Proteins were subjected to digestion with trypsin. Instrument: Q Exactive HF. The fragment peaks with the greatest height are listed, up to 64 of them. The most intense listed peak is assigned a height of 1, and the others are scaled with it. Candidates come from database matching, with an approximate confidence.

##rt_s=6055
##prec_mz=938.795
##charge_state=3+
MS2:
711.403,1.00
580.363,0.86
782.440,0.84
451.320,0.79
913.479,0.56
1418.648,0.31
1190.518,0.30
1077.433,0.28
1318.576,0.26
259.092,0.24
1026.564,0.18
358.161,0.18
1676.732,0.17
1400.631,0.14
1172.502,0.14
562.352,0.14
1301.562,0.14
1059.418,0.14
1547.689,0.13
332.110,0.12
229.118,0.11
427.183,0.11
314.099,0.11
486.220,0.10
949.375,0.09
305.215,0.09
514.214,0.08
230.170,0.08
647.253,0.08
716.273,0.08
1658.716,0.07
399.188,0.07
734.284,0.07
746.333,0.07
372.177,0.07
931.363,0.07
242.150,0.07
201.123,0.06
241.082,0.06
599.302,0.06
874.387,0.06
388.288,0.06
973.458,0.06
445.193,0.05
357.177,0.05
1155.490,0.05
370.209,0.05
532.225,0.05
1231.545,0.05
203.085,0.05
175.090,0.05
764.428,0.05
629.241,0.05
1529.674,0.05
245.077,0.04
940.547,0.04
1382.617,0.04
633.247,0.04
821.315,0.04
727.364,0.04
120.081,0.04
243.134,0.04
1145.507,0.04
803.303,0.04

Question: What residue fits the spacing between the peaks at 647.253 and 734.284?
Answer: For a gap of 87.031, the match is serine (S), with residue mass 87.032.

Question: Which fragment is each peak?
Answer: [(711.403, "y3"), (580.363, "y2"), (782.440, "y4"), (451.320, "y1"), (913.479, "y5"), (1190.518, "b11"), (1077.433, "b10"), (1318.576, "b12"), (259.092, "internal EE"), (1026.564, "y6"), (358.161, "internal VEE"), (1172.502, "b11-H2O"), (562.352, "y2-H2O"), (1059.418, "b10-H2O"), (332.110, "b3"), (229.118, "internal VE"), (427.183, "b4-H2O"), (314.099, "b3-H2O"), (486.220, "internal QVEE"), (949.375, "b9"), (305.215, "cleaved tag"), (514.214, "b5-H2O"), (647.253, "b6"), (716.273, "b7-H2O"), (1658.716, "b15-NH3"), (734.284, "b7"), (372.177, "internal EEL"), (931.363, "b9-H2O"), (242.150, "internal QL"), (201.123, "internal SL"), (241.082, "internal EE-H2O"), (445.193, "b4"), (357.177, "internal QVE"), (370.209, "internal QQL"), (532.225, "b5"), (203.085, "internal MA"), (175.090, "internal MA-CO"), (764.428, "y4-H2O"), (629.241, "b6-H2O"), (1529.674, "b14-NH3"), (245.077, "b2"), (821.315, "b8"), (243.134, "internal EL"), (803.303, "b8-H2O")]

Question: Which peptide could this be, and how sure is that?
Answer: EDSLSDSSQQLQVEELLMAMEK(+304.21)
Assignment confidence: very high

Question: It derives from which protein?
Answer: ELKS/Rab6-interacting/CAST family member 1 (Erc1, Q811U3), residues 794 to 815.

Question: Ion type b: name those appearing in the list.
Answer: b2, b3, b4, b5, b6, b7, b8, b9, b10, b11 and b12.

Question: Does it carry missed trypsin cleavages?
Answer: It has none.

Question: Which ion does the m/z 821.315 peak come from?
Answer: m/z 821.315 is identified as b8, representing the first 8 residues (EDSLSDSS), charge 1+.